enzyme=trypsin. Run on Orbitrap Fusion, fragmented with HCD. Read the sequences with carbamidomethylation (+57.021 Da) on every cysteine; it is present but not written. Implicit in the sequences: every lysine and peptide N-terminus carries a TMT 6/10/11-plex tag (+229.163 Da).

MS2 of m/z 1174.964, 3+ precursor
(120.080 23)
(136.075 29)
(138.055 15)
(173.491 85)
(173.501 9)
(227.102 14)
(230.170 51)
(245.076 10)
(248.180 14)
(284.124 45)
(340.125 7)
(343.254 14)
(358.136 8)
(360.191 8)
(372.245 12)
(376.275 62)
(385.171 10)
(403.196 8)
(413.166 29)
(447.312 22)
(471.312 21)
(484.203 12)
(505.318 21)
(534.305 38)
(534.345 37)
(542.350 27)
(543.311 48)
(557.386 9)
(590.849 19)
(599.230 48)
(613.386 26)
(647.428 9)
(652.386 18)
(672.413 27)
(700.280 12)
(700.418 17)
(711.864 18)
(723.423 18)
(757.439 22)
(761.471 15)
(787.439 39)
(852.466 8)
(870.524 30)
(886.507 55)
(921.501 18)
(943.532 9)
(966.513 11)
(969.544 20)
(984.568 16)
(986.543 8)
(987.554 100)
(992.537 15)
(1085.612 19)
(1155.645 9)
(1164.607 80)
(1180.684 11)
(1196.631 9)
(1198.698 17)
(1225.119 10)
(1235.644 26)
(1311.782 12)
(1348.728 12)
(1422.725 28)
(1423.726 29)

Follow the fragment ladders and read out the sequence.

A neutral mass of 3521.870 Da follows from the precursor at m/z 1174.964 with charge 3+.

y ions in order from the C-terminus, measured from water plus a proton (19.018):
y1 376.275: +357.257 = K(+229.16)
y2 505.318: +129.043 = E
y3 652.386: +147.068 = F
y4 723.423: +71.037 = A
y5 852.466: +129.043 = E
y6 966.513: +114.047 = N
y8 1164.607: +198.094 = a gap consistent with P + T
y9 1235.644: +71.037 = A
y10 1348.728: +113.084 = L/I
Delta (MH+ - last y): 2174.15 = a gap of unknown composition

Reading from the N-terminal end, the b series starts at a proton (1.007):
b2 372.245: +371.238 = tentatively A + A, after taking off the terminal +229.16
b3 471.312: +99.067 = V
b4 542.350: +71.038 = A
b5 613.386: +71.036 = A
b6 700.418: +87.032 = S
b7 757.439: +57.021 = G
b8 870.524: +113.085 = L/I
b9 984.568: +114.044 = N
b10 1085.612: +101.044 = T
b11 1198.698: +113.086 = L/I
b12 1311.782: +113.084 = L/I

Given the precursor mass, the b ion at 1311.782 and the y ion at 1348.728 break bonds that are 863.37 apart: a gap of unknown composition

Putting the steps together: {371.238}VAASGLNTLL{863.37}LA{198.094}NEAFEK. This is not a full sequence. Leu and Ile weigh the same, so both are written L.

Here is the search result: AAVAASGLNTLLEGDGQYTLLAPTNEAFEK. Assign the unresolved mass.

(+229.16)-AA weighs 371.237, for the gap of 371.238.
EGDGQYTL weighs 863.366, for the gap of 863.37.
PT weighs 198.100, for the gap of 198.094.
Its calculated mass is 3521.866 Da, and the precursor gives 3521.870.

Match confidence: 99%
Assignments:
1164.607 y8
376.275 y1
230.170 intact tag
870.524 b8
136.075 immonium Y
542.350 b4
1235.644 y9
613.386 b5
120.080 immonium F
757.439 b7
471.312 b3
505.318 y2
1085.612 b10
723.423 y4
652.386 y3
700.418 b6
1198.698 b11
984.568 b9
1311.782 b12
1348.728 y10
372.245 b2
966.513 y6
1180.684 b11-H2O
852.466 y5
358.136 int. GDGQ